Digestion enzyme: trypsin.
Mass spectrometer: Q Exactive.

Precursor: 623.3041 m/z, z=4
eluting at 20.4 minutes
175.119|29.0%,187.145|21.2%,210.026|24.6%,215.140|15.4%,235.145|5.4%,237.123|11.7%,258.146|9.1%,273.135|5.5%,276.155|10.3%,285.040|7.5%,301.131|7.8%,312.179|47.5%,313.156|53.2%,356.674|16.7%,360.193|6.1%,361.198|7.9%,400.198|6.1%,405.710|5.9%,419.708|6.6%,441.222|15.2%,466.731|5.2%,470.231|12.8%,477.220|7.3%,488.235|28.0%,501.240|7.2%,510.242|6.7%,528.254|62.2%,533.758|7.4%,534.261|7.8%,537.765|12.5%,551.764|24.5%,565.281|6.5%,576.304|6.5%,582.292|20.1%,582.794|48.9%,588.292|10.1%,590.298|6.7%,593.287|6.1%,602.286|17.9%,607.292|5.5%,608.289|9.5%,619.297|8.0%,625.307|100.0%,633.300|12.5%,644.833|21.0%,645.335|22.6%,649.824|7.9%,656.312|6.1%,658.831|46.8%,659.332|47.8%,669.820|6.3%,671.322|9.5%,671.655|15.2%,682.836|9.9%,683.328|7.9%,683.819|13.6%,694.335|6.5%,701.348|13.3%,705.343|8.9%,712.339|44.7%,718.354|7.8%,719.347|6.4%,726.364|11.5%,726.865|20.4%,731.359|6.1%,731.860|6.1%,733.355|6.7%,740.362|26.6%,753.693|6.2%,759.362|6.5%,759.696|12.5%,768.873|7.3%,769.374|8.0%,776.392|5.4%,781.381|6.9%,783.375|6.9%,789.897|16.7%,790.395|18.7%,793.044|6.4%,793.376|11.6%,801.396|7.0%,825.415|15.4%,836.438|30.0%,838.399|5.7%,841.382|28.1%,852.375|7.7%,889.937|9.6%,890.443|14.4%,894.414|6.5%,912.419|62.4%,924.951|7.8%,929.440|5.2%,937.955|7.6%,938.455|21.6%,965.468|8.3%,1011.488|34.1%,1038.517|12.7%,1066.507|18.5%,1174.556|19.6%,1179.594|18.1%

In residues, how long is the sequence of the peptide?
Residues: 21.

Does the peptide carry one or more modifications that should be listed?
None to report.

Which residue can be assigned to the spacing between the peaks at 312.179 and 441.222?
Gap: 129.043 | Match: glutamate (E) | Residue mass: 129.043

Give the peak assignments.
y1 175.119
y2 312.179
y3 441.222
y4 528.254
y5 625.307
y5++ 313.156
y6 712.339
y6++ 356.674
y7 841.382
y8 912.419
y9 1011.488
y10 1174.556
y11++ 656.312
y16++ 937.955
y17+++ 671.322
y19+++ 759.362
y20+++ 793.044
b2 215.140
b7 801.396
b8 938.455
b9 1066.507
b9++ 533.758
b10 1179.594
b10++ 590.298
b11++ 658.831
b12++ 740.362
b13++ 789.897
b14++ 825.415
b15++ 889.937
y4-H2O 510.242
y5-H2O 607.292
y6-H2O 694.335
y8-H2O 894.414
y16-NH3++ 929.440
b3-H2O 360.193
b7-H2O 783.375
b11-H2O++ 649.824
b12-H2O++ 731.359
b13-NH3++ 781.381
a2 187.145
a9 1038.517
int HY-CO 273.135
int HY 301.131
int HYV 400.198
b9++ isotope 534.261
b11++ isotope 659.332
y17+++ isotope 671.655
b12-H2O++ isotope 731.860
y19+++ isotope 759.696
b13++ isotope 790.395
y20+++ isotope 793.376
b15++ isotope 890.443

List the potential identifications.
{"LTYTHGQHQIHYVAESPSEHR": 0.99}